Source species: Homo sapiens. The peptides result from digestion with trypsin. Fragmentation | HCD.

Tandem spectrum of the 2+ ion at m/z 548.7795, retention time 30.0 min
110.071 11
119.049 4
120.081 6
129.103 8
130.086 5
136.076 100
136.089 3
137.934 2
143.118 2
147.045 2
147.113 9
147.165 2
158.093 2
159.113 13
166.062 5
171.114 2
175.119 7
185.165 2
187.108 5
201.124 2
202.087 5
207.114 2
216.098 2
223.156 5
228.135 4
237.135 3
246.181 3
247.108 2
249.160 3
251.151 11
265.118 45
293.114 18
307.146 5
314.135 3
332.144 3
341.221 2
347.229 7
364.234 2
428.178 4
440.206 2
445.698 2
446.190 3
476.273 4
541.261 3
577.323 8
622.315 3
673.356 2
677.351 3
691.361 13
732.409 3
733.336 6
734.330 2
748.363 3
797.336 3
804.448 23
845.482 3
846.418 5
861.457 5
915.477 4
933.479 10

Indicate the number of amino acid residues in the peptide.
The peptide has 9 residues.

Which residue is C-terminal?
K, lysine.

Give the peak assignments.
147.113 y1 +K, 246.181 y2 +V, 347.229 y3 +T, 476.273 y4 +E, 577.323 y5 +T, 691.361 y6 +N, 804.448 y7 +L, 293.114 b2 +YE, 129.103 y1-H2O, 130.086 y1-NH3, 673.356 y6-H2O, 915.477 y8-H2O, 265.118 a2, 201.124 int TV, 216.098 int NT, 228.135 int LN, 314.135 int TET-H2O, 332.144 int TET, 446.190 int NTET, 136.076 immonium Y

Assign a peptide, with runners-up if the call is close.
YELNTETVK [very high, 99%]

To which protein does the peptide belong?
Myocilin (MYOC, Q99972), residues 347 to 355.

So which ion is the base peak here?
Peak m/z 136.076 -> immonium Y: the immonium ion of tyrosine.

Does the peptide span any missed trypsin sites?
No missed cleavages.